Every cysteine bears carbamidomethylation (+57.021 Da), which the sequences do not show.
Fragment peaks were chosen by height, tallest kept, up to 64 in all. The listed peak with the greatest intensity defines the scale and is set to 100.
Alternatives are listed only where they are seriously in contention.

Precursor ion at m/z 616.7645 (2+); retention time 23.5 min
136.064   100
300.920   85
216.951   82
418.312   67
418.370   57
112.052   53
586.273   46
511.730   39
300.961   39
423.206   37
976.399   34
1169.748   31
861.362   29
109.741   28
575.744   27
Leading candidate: AGQDM(ox)QYTM(ox)R
Estimated confidence: 90%
Molecular formula: C48H77N15O19S2 | Bonds covered: 4 of 9 | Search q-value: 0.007 | Protein: Chaperone protein DnaJ (dnaJ, A0A1D2LEQ7) | Species: Brochothrix thermosphacta
Ion assignments:
136.064   100 "?"
300.920   85 "?"
216.951   82 "?"
418.312   67 "?"
418.370   57 "?"
112.052   53 "?"
586.273   46 "y4"
511.730   39 "?"
300.961   39 "?"
423.206   37 "y3"
976.399   34 "y7"
1169.748   31 "?"
861.362   29 "y6"
109.741   28 "?"
575.744   27 "?"

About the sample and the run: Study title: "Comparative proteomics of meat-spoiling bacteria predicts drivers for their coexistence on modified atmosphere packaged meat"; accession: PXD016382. Sample conditions: material: bacterial cells; medium: meat simulation medium; time: exponential growth phase. Proteins were subjected to digestion with trypsin. The fragmentation method was HCD, and the measurements were made on Q Exactive HF-X.